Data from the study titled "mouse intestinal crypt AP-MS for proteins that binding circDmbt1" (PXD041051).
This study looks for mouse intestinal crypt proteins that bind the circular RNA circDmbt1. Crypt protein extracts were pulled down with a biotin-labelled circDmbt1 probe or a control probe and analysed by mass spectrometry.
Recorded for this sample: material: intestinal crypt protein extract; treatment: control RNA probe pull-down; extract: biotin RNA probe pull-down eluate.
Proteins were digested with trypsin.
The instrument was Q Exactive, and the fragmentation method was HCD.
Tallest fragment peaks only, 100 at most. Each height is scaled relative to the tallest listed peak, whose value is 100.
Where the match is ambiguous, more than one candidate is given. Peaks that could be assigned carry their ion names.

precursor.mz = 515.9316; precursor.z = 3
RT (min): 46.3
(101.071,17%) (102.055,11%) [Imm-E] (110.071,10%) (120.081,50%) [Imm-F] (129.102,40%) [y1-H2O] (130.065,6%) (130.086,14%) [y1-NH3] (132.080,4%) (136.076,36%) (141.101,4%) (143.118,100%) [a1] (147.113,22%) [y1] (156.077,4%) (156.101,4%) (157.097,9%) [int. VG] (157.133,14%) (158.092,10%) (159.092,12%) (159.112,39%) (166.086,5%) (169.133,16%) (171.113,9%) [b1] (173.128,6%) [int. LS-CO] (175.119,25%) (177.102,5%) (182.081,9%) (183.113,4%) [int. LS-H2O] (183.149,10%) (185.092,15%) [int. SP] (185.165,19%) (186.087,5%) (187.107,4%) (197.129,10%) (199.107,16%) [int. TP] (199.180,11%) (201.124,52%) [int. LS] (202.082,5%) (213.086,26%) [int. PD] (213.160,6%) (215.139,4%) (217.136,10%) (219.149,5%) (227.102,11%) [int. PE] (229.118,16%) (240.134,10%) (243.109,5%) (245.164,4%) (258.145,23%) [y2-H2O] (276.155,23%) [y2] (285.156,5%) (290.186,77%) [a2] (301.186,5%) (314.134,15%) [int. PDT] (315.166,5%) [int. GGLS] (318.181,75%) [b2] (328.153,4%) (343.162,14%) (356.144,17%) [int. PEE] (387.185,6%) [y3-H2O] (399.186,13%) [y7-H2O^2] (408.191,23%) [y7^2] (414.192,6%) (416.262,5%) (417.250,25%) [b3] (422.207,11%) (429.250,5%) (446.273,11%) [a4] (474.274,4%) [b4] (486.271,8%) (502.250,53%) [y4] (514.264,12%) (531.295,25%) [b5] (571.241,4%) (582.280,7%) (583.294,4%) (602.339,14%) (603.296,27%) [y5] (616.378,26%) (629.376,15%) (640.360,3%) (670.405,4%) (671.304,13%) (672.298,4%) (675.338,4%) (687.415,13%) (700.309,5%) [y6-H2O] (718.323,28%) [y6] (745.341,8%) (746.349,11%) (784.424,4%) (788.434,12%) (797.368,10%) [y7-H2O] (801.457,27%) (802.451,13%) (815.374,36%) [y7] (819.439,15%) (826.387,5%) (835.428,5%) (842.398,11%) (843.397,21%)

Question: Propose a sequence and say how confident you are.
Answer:
* (+57.02)-IFVGGLSPDTPEEK: 0.90

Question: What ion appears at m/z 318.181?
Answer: At m/z 318.181: b2, corresponding to the first 2 residues (IF), charge 1+.

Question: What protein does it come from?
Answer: Heterogeneous nuclear ribonucleoprotein D0 (Hnrnpd, Q60668), residues 184 to 197.

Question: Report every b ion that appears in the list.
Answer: b1, b2, b3, b4 and b5.

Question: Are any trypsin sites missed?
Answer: It has none.